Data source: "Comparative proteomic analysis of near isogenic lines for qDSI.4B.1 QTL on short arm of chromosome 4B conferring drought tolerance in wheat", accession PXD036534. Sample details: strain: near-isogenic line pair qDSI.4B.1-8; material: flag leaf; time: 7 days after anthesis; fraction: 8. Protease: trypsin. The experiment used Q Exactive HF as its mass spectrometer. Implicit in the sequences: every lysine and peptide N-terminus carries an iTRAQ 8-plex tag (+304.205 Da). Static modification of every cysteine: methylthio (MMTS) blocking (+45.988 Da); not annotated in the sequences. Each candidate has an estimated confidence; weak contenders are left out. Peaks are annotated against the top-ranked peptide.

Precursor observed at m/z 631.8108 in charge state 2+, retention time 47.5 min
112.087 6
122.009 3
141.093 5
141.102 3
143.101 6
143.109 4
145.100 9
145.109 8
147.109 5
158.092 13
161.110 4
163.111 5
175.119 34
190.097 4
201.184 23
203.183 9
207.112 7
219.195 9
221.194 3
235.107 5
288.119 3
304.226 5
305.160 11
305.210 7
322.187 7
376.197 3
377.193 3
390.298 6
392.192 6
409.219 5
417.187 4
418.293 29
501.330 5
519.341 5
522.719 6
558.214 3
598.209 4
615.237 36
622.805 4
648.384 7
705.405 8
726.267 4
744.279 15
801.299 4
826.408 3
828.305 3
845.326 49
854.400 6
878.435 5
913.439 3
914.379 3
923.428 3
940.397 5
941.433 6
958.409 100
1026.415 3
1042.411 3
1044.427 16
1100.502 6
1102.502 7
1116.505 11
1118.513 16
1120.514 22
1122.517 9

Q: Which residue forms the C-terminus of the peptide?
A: Arginine, i.e. R.

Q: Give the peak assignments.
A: y1 = 175.119, y2 = 322.187, y3 = 409.219, y4 = 558.214, y5 = 615.237, y6 = 744.279, y7 = 845.326, b1 = 418.293, b2 = 519.341, b3 = 648.384, b4 = 705.405, b5 = 854.400, b6 = 941.433, y1-NH3 = 158.092, y2-NH3 = 305.160, y3-NH3 = 392.192, y5-NH3 = 598.209, y6-H2O = 726.267, y7-NH3 = 828.305, b2-H2O = 501.330, b6-H2O = 923.428, a1 = 390.298, a5 = 826.408, a6 = 913.439, prec-H2O²⁺ = 622.805, int(SF-CO) = 207.112, int(SF) = 235.107, int(TEG) = 288.119, R-NH3 immonium = 112.087, tag ion = 305.210

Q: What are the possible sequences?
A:
1. LTEGCSFR	almost certain